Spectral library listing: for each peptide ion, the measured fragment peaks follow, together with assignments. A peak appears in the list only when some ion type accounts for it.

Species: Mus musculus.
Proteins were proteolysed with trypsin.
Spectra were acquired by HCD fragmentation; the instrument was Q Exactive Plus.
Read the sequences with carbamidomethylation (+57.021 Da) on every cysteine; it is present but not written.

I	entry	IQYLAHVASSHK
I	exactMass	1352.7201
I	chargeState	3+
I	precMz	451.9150
                m/z  relative abundance                 ion
             101.07                  13              imm. Q
             110.07                 100              imm. H
             129.10                  59              y1-H2O
             130.09                  35              y1-NH3
             136.08                  93              imm. Y
             143.12                  13           int VA-CO
             147.11                  50                  y1
             157.13                  44           int LA-CO
             171.11                  11              int VA
             185.13                  28              int LA
             209.10                  19              int AH
             225.12                  31              b2-NH3
             237.13                  22              int HV
             242.15                  42                  b2
             249.16                  45           int YL-CO
             277.15                  22              int YL
             284.17                  11                  y2
             308.17                  13             int AHV
             322.19                  13             int LAH
             383.20                  22                y7++
             405.22                  11                  b3
             418.72                  13                y8++
             458.24                  17                  y4
             475.27                  13                y9++
             485.25                  12            int YLAH
             511.26                  18              y5-H2O
             529.27                  54                  y5
             556.80                  23               y10++
             610.33                  11              y6-H2O
             611.81                  11           y11-H2O++
             612.31                  33           y11-NH3++
             628.34                  57                  y6
             765.40                  33                  y7
             836.44                  36                  y8
             949.52                  16                  y9
$$$$
Posterior probability: 99%